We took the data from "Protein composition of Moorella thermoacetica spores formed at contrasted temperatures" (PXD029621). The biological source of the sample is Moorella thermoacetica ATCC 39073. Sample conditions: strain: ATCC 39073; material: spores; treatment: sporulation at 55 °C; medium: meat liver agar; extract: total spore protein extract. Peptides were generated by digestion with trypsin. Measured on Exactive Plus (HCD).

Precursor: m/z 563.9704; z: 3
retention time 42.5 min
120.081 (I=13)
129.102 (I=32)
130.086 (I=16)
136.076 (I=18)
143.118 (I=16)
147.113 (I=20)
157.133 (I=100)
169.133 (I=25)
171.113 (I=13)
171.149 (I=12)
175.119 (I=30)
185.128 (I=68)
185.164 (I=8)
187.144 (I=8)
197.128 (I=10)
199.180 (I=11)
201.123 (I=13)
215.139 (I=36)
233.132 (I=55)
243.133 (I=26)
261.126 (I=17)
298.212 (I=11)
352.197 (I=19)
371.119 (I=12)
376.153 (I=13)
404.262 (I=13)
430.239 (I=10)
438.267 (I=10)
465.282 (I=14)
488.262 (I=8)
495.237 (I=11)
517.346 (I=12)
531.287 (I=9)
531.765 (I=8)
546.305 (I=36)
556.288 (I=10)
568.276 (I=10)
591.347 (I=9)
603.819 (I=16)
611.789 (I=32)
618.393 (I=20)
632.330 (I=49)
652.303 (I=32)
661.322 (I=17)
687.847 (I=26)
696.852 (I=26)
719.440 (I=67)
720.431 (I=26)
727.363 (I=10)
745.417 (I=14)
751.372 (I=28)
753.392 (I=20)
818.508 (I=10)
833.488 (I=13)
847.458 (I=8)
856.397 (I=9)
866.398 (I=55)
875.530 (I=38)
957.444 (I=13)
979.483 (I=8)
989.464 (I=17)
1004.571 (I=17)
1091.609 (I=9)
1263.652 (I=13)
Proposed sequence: ALLEGDSEGVTTLTRK
Conf.: 0.99
Elemental formula: C71H124N20O27
Calculated monoisotopic mass: 1688.8945 Da
Mass error: -3.0 ppm
Residues the ladder does not order: A1-L2, T14-R15
Matched peaks:
147.113: y1+ +K
404.262: y3+ +TR
517.346: y4+ +L
618.393: y5+ +T
719.440: y6+ +T
818.508: y7+ +V
875.530: y8+ +G
438.267: y8++
1004.571: y9+ +E
1091.609: y10+ +S
546.305: y10++
603.819: y11++ +D
1263.652: y12+ +G
632.330: y12++
696.852: y13++ +E
753.392: y14++ +L
185.128: b2+ +AL
298.212: b3+ +L
129.102: y1-H2O+
130.086: y1-NH3+
687.847: y13-H2O++
157.133: a2+
187.144: internal TL-CO
197.128: internal TL-H2O
201.123: internal VT
215.139: internal TL
243.133: internal LE